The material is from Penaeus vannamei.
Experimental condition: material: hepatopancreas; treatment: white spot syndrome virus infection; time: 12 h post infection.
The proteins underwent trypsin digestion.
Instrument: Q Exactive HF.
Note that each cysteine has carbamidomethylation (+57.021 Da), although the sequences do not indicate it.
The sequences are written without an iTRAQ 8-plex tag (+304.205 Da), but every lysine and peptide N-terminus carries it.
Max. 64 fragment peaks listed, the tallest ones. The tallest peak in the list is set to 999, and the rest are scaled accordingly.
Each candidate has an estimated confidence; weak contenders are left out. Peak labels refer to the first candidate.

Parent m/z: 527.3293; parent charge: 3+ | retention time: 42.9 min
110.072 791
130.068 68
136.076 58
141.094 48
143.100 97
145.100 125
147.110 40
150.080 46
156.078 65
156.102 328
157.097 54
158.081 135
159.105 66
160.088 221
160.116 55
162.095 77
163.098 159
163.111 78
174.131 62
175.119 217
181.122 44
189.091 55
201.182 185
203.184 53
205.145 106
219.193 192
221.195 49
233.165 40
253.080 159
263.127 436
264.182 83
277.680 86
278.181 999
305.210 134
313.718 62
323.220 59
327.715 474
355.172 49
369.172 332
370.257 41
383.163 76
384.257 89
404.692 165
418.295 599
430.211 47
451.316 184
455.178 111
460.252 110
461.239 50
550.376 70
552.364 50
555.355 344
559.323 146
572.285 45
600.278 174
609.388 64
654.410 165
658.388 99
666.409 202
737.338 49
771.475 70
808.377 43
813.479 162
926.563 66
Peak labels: 451.316 (y1) | 552.364 (y2) | 609.388 (y3) | 666.409 (y4) | 813.479 (y5) | 926.563 (y6) | 418.295 (b1) | 555.355 (b2) | 278.181 (b2^2) | 327.715 (b3^2) | 384.257 (b4^2) | 110.072 (immonium H) | 305.210 (cleaved tag)
Match: LHVLFGGTK
Est. probability: 99%
Modifications: only the fixed ones | Precursor error: -2.9 ppm | Explained intensity: 43% | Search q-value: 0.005 | Protein's organism: Penaeus vannamei